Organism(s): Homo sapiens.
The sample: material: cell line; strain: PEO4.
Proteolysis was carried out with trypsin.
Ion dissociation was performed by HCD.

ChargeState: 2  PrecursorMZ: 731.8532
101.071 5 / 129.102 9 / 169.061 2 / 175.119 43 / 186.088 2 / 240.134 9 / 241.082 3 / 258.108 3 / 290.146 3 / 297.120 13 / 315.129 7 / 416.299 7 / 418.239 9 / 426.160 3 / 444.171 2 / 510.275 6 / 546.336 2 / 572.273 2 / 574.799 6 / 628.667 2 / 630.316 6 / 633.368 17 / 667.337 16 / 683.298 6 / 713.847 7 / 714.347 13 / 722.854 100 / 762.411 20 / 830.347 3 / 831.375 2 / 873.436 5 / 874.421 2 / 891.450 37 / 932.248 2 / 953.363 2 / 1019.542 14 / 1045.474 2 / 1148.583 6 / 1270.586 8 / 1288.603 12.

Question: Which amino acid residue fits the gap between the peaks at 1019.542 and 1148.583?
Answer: The difference is 129.041, which corresponds to glutamate (E), residue mass 129.043.

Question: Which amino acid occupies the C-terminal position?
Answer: R (arginine).

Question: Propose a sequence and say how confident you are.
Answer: EGQEKEESKKDR, probability 90%

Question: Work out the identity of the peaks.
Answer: imm(Q) 101.071, b2-H2O 169.061, y1 175.119, internal GQ 186.088, internal QE 258.108, y2 290.146, b3-H2O 297.120, b3 315.129, y3 418.239, b4-H2O 426.160, b4 444.171, y8++ 510.275, y4 546.336, b5 572.273, y9++ 574.799, y10-NH3++ 630.316, y5 633.368, y11++ 667.337, b6-H2O 683.298, precursor-H2O++ 722.854, y6 762.411, b7 830.347, y7-H2O 873.436, y7-NH3 874.421, y7 891.450, y8 1019.542, b9 1045.474, y9 1148.583, b11-H2O 1270.586, b11 1288.603

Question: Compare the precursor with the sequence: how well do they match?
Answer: theoretical_mz=731.8603; error=-9.6 ppm.

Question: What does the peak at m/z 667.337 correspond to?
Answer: What appears at m/z 667.337 is y11++, namely the last 11 residues (GQEKEESKKDR), charge 2+.

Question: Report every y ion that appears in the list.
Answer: y1, y2, y3, y4, y5, y6, y7, y8, y9 and y11.

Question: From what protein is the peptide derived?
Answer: 26S proteasome non-ATPase regulatory subunit 7 (PSMD7, P51665), residues 289 to 300.